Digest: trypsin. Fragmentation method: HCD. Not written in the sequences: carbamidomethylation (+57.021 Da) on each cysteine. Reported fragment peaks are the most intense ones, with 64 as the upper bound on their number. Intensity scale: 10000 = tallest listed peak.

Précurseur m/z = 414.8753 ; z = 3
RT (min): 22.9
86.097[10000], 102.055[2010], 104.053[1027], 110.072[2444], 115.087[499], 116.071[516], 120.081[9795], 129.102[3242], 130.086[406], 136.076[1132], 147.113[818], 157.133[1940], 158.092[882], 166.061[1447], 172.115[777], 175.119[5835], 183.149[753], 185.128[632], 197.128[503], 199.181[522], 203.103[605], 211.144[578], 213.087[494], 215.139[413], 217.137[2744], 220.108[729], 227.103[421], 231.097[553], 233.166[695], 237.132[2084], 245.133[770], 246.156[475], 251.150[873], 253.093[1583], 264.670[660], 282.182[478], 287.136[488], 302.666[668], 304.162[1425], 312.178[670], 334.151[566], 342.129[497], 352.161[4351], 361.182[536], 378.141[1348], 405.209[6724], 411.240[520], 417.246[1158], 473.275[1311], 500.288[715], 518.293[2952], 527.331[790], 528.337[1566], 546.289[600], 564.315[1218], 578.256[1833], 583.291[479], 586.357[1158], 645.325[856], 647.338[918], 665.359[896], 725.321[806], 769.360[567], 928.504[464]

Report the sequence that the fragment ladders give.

A neutral mass of 1241.604 Da follows from the precursor at m/z 414.8753 with charge 3+.

y ladder from the C-terminus, baseline water + proton = 19.018:
y1 175.119: +156.101 = R
y2 304.162: +129.043 = E
y3 405.209: +101.047 = T
y4 518.293: +113.084 = L/I
y5 665.359: +147.066 = F
From the last y ion to the intact peptide (MH+): 577.25 = an unassigned stretch

b series (read from the N-terminus; start 1.007, a proton):
b2 237.132: +236.125 = a gap that could be H + V
b3 352.161: +115.029 = D
b5 578.256: +226.095 = a gap that could be E + P
b6 725.321: +147.065 = F

Partial sequence: {236.125}D{226.095}FLTER. I and L are not distinguished.

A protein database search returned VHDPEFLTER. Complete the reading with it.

Gap 236.125 -> VH (236.127)
Gap 226.095 -> PE (226.095)
Peptide mass: 1241.604 Da (calculated).

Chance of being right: 99%
Identified fragments: 86.097 is Imm-L/I | 102.055 is Imm-E | 110.072 is Imm-H | 120.081 is Imm-F | 158.092 is y1-NH3 | 175.119 is y1 | 197.128 is int LT-H2O | 203.103 is int TE-CO | 213.087 is int DP | 215.139 is int LT | 227.103 is int PE | 231.097 is int TE | 237.132 is b2 | 253.093 is int HD | 287.136 is y2-NH3 | 304.162 is y2 | 334.151 is b3-H2O | 342.129 is int DPE | 352.161 is b3 | 405.209 is y3 | 500.288 is y4-H2O | 518.293 is y4 | 578.256 is b5 | 665.359 is y5 | 725.321 is b6